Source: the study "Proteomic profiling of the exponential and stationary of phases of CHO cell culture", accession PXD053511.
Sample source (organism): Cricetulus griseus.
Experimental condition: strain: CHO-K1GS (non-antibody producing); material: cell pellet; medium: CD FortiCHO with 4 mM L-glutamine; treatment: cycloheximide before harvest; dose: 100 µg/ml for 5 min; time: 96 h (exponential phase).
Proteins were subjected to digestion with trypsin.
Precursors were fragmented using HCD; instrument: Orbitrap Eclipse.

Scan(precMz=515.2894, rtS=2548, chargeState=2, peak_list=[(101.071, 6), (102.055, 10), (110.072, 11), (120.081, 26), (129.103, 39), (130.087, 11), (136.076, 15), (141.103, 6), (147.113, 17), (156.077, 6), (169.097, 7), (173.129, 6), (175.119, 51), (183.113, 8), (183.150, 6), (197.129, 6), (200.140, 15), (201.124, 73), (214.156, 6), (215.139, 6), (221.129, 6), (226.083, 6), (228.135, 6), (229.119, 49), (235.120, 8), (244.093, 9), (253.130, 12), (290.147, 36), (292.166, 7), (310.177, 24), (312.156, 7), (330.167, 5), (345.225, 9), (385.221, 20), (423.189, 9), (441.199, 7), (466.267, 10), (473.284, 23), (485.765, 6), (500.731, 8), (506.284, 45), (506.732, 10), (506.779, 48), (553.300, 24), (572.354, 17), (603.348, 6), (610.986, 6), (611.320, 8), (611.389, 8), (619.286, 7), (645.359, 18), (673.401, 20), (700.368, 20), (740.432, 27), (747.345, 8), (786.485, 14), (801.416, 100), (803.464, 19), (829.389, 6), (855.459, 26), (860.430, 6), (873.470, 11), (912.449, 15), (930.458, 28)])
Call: QDLTVQGIR
Chance of being right: 0.99
Monoisotopic mass: 1028.5615 Da
Bond coverage: 6 of 8
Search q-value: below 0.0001
Order not shown by the fragments: Q1-D2, G7-I8
Annotation:
175.119: y1
506.779: precursor-NH3^2
506.284: precursor-H2O^2
855.459: b8
473.284: y4
673.401: y6
572.354: y5
786.485: y7
345.225: y3
244.093: b2
441.199: b4-NH3
101.071: a1
226.083: b2-H2O
Likely interfering peptide: VETFSGVYK/2 at m/z 515.27, with y1 147.113, b2 229.119, y2 310.177, b3 330.167, y4 466.267, y5 553.300, y6 700.368, y7 801.416, y8 930.458